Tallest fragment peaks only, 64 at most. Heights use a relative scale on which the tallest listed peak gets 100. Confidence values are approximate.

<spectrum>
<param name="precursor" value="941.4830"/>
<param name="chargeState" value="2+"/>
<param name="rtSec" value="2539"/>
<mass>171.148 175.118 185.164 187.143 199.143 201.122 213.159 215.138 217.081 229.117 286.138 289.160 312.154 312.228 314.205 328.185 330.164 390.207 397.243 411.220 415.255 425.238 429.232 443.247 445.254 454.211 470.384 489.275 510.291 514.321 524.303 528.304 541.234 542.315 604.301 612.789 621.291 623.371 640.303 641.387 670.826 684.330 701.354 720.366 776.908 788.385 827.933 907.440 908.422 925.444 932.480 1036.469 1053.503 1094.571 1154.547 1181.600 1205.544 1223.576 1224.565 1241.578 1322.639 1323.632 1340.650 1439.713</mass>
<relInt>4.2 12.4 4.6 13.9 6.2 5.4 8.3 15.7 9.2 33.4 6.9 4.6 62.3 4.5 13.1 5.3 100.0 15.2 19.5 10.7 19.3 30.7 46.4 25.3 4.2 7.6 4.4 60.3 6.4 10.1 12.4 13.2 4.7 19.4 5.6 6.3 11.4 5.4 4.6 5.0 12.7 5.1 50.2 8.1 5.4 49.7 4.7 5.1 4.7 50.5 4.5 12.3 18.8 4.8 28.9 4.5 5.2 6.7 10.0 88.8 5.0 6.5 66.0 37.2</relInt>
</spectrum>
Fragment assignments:
330.164,b(3)
1241.578,y(11)
1340.650,y(12)
312.154,b(3)-H2O
489.275,y(4)
925.444,y(8)
701.354,y(6)
788.385,y(7)
429.232,int(DTIV)
1439.713,y(13)
229.117,b(2)
425.238,b(4)-H2O
1154.547,y(10)
443.247,b(4)
542.315,b(5)
415.255,a(4)
1053.503,y(9)
215.138,int(TI)
390.207,y(3)
187.143,int(TI-CO)
314.205,int(TIV)
670.826,y(12)++
524.303,b(5)-H2O
175.118,y(1)
1036.469,y(9)-NH3
621.291,y(11)++
514.321,a(5)
1224.565,y(11)-NH3
217.081,int(DT)
213.159,int(IV)
720.366,y(13)++
1223.576,y(11)-H2O
1323.632,y(12)-NH3
199.143,int(VV)
604.301,y(5)
623.371,b(6)-H2O
201.122,a(2)
776.908,y(14)++
684.330,y(6)-NH3
907.440,y(8)-H2O
1322.639,y(12)-H2O
641.387,b(6)
1094.571,b(10)
908.422,y(8)-NH3
289.160,y(2)
185.164,int(IV-CO)
932.480,prec-H2O++
312.228,int(IVV)
1181.600,b(11)
171.148,int(VV-CO)
Sequences that fit:
* IDTIVVSTQHSPDVTNR - confident, 99%
Modified residues: none; Monoisotopic mass: 1880.9592 Da; Precursor error: -4.1 ppm; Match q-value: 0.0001; Protein's organism: Nitrospira moscoviensis; Observed mass: 1880.951 Da

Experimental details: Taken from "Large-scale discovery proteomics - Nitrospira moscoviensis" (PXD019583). The biological material was derived from Nitrospira moscoviensis. The sample: run type: fraction series; strain: M-1; genome: NZ_CP011801.1; material: cells; medium: NOB mineral salts medium with nitrite; setting: membrane bioreactor, steady state; extract: soluble protein fraction, high pH reversed-phase fractionated; fraction: high pH fraction 4. The protein sample was treated with trypsin for digestion. The spectra were recorded on Q Exactive.